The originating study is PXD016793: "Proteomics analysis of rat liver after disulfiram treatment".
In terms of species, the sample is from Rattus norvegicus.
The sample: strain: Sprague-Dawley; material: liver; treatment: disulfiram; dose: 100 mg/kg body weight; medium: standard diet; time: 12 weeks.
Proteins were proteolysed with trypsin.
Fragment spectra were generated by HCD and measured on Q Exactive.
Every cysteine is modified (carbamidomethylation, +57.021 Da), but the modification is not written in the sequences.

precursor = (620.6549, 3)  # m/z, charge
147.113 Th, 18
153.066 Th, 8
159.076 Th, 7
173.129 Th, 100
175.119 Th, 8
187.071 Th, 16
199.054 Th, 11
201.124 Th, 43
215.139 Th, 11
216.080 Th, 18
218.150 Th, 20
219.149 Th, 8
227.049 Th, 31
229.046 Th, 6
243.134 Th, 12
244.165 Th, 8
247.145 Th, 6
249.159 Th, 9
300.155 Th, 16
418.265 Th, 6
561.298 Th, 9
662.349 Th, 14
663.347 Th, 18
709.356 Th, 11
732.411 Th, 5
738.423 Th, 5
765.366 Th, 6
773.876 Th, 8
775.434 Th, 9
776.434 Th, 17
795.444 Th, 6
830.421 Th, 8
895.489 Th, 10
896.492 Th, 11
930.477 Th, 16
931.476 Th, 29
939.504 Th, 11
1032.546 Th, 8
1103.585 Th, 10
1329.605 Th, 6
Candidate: SLLEGQEAHYNSLSIAK (confident, 99%)
Explained intensity: 59% | Backbone bonds with an ion: 11 of 16 | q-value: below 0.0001
Fragment assignments:
- y1, 147.113
- int EG-CO, 159.076
- a2, 173.129
- int EG, 187.071
- b2, 201.124
- int LE-CO, 215.139
- y2, 218.150
- int LE, 243.134
- int LEG, 300.155
- y4, 418.265
- y13++, 709.356
- b14++, 765.366
- y14++, 773.876
- y15++, 830.421
- y8, 895.489
- y8 isotope, 896.492
- prec++, 930.477
- y9, 1032.546
- y10, 1103.585
- b12, 1329.605